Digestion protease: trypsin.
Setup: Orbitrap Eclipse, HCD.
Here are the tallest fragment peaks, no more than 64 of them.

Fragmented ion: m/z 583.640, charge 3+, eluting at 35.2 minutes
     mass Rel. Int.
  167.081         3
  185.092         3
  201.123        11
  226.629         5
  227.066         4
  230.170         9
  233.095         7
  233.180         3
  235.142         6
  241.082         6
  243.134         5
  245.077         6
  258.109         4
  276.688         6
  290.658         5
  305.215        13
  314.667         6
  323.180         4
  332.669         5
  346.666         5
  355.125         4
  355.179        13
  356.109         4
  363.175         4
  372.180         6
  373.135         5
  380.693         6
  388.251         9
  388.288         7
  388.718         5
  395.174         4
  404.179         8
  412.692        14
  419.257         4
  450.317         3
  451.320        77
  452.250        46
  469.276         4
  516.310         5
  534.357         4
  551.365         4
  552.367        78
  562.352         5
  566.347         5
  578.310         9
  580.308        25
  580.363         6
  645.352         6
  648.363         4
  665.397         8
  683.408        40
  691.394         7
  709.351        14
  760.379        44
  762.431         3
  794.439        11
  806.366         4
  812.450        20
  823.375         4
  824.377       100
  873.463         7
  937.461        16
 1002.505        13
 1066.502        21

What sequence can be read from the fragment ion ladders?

Converting the precursor at m/z 583.640 (3+) to neutral mass gives 1747.898 Da.

y ladder (C-terminus first), start = water + proton (19.018):
y1 451.320: +432.302 = K(+304.21)
y2 552.367: +101.047 = T
y3 683.408: +131.041 = M
y4 812.450: +129.042 = E
From the last y ion up to MH+: 936.46 = a stretch that the mass alone does not identify

b series, N-terminal end first, starting from the mass of a proton (1.007):
b1 452.250: +451.243 = M(+15.99) with the terminal +304.21
b2 580.308: +128.058 = Q
b3 709.351: +129.043 = E
b4 824.377: +115.026 = D
b5 937.461: +113.084 = L/I
b6 1066.502: +129.041 = E
Taking water and the last b ion from MH+ leaves 664.39 = a stretch that the mass alone does not identify

This spectrum was matched to (+304.21)-M(+15.99)QEDIEMTK(+304.21), which has a computed mass of 1747.898 Da. The steps do not tell L from I, so the letters chosen there are not shown by the ladders.

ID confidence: 99%
Assignments: 227.066 = int(ED-H2O) | 233.095 = int(MT) | 243.134 = int(IE) | 245.077 = int(ED) | 258.109 = int(QE) | 276.688 = y2++ | 305.215 = intact tag | 355.125 = int(QED-H2O) | 373.135 = int(QED) | 451.320 = y1 | 452.250 = b1 | 516.310 = b2-CH4SO | 534.357 = y2-H2O | 552.367 = y2 | 580.308 = b2 | 645.352 = b3-CH4SO | 665.397 = y3-H2O | 683.408 = y3 | 709.351 = b3 | 760.379 = b4-CH4SO | 794.439 = y4-H2O | 806.366 = b4-H2O | 812.450 = y4 | 824.377 = b4 | 873.463 = b5-CH4SO | 937.461 = b5 | 1002.505 = b6-CH4SO | 1066.502 = b6